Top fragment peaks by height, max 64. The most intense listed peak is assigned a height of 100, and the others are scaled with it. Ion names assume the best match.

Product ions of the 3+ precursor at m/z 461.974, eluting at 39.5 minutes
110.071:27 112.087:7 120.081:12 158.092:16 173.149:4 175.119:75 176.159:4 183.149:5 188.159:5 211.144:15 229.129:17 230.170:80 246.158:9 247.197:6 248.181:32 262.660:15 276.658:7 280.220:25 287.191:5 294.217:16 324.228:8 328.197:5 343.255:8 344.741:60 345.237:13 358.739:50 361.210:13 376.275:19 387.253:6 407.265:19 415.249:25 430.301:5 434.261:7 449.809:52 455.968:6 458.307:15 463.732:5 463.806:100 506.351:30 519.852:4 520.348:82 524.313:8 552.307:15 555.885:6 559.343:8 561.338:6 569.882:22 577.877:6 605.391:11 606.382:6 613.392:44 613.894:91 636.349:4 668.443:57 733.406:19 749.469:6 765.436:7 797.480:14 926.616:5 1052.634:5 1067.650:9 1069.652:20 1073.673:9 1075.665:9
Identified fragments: [(175.119, "y1"), (246.158, "y2"), (458.307, "y4"), (668.443, "y6"), (797.480, "y7"), (294.217, "b1^2"), (358.739, "b2^2"), (407.265, "b3^2"), (463.806, "b4^2"), (520.348, "b5^2"), (569.882, "b6^2"), (158.092, "y1-NH3"), (229.129, "y2-NH3"), (328.197, "y3-NH3"), (455.968, "parent-H2O^3"), (324.228, "internal PLI"), (112.087, "imm. R-NH3"), (230.170, "tag ion")]
Proposed sequence: [TMT6plex]-K[TMT6plex]EPLIVAR (confidence 99%)
Chemical formula: C58[13C]8H116N14[15N]2O15; Explained intensity: 46%; Backbone bonds with an ion: 7 of 7; Protein: Probable cysteine--tRNA ligase, mitochondrial (Cars2, Q8BYM8); Position in protein: 47-54; Organism: Mus musculus; Residues the ladder does not order: none

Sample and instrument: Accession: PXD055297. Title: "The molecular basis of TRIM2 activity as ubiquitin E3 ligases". Species listed for the study: Homo sapiens and Mus musculus. The sample: method: TMT isobaric labelling, high pH reversed-phase fractionation, nanoLC-MS/MS DDA; fraction: fraction 3. The peptides result from digestion with trypsin. The method of fragmentation was HCD.